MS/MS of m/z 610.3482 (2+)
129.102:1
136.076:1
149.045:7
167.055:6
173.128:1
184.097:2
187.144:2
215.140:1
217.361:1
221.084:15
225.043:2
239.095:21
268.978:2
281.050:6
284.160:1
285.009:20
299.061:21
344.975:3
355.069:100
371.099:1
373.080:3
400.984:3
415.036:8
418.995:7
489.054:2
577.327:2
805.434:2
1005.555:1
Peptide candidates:
1) LTSIK[+100.0160]STTLR: 0.90
Precursor error: -0.1 ppm | Intensity explained: 4% | Taxon: Mus musculus | Precursor neutral mass: 1218.682 Da
Matched peaks: 577.327 = y5, 805.434 = y6, 187.144 = a2, 1005.555 = y8, 284.160 = b3-H2O, 215.140 = b2

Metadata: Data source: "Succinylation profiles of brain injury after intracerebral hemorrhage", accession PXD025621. Sample source (organism): Mus musculus. The study asks how lysine succinylation of brain proteins changes after intracerebral hemorrhage in mice. Hemorrhage was induced by collagenase injection into the left striatum, with saline-injected sham controls. Brain tissue was taken 3 days later for label-free quantitative succinylproteomics, with three biological replicates per group. Conditions of this sample: strain: C57BL/6; material: brain tissue; treatment: sham (saline injection); time: 3 days after surgery; extract: succinyllysine-enriched peptides. The protein sample was treated with trypsin for digestion. Spectra were acquired by HCD fragmentation; the instrument was Q Exactive HF.